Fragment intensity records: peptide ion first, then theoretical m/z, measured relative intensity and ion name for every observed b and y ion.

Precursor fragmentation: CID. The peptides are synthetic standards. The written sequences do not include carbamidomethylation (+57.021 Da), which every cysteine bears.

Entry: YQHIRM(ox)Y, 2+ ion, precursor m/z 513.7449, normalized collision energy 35
292.129   320 = b2
329.117   50 = y2
349.690   10 = b5^2
368.184   809 = y5^2
423.208   330 = b6^2
429.188   230 = b3
432.213   140 = y6^2
485.218   310 = y3
542.272   110 = b4
598.302   270 = y4
698.373   110 = b5
735.361   999 = y5
863.419   20 = y6

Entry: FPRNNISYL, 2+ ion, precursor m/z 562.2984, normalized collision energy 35
245.128   20 = b2
295.165   549 = y2
315.161   20 = b5^2
371.703   40 = b6^2
382.197   190 = y3
401.230   70 = b3
415.219   110 = b7^2
440.238   70 = y7^2
488.764   200 = y8^2
495.281   50 = y4
496.751   999 = b8^2
515.273   30 = b4
629.315   90 = b5
723.367   10 = y6
742.399   919 = b6
829.432   979 = b7
879.468   80 = y7
976.521   20 = y8
992.495   190 = b8

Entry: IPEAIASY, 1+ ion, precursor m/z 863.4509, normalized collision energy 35
269.113   20 = y2
340.150   100 = y3
411.224   899 = b4
453.234   50 = y4
524.271   859 = y5
595.345   999 = b6
653.314   20 = y6
682.377   360 = b7
750.367   260 = y7

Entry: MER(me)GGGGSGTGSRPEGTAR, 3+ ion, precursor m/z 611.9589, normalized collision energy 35
175.119   51 = y1
244.618   34 = b4^2
246.156   34 = y2
261.090   68 = b2
315.664   68 = y6^2
393.714   34 = y7^2
402.177   17 = b9^2
404.225   474 = y4
431.207   102 = b3
437.230   51 = y8^2
465.741   68 = y9^2
481.211   17 = b11^2
488.229   34 = b4
516.265   68 = y10^2
524.727   34 = b12^2
533.268   102 = y5
545.250   85 = b5
588.292   254 = y12^2
602.271   322 = b6
630.321   999 = y6
645.313   186 = y14^2
651.304   51 = b14^2
659.293   51 = b7
673.824   339 = y15^2
702.335   949 = y16^2
715.826   779 = b15^2
744.336   102 = b16^2
746.325   119 = b8
786.422   271 = y7
787.393   68 = y17^2
794.860   390 = b17^2
803.346   186 = b9
830.379   949 = b18^2
904.394   85 = b10
961.416   51 = b11
1031.523   17 = y10
1048.448   51 = b12

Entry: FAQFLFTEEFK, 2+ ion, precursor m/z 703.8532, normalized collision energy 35
219.113   40 = b2
294.181   80 = y2
347.171   210 = b3
423.224   90 = y3
457.237   10 = y7^2
494.240   160 = b4
530.771   10 = y8^2
552.266   200 = y4
594.800   480 = y9^2
607.324   440 = b5
653.314   410 = y5
754.392   180 = b6
800.383   999 = y6
855.440   110 = b7
913.467   480 = y7
984.483   80 = b8
1060.535   589 = y8
1113.525   90 = b9
1188.594   120 = y9
1259.631   30 = y10
1260.594   100 = b10

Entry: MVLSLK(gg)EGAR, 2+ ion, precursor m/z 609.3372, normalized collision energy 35
175.119   20 = y1
231.116   220 = b2
246.156   40 = y2
303.178   140 = y3
344.200   130 = b3
394.225   50 = y6^2
431.232   80 = b4
432.220   260 = y4
437.741   70 = y7^2
458.252   40 = b7^2
494.283   999 = y8^2
522.281   10 = b9^2
544.316   170 = b5
674.358   529 = y5
786.454   130 = b6
787.442   260 = y6
874.474   619 = y7
915.497   100 = b7
972.518   50 = b8
987.558   330 = y8
1043.555   70 = b9
1086.627   20 = y9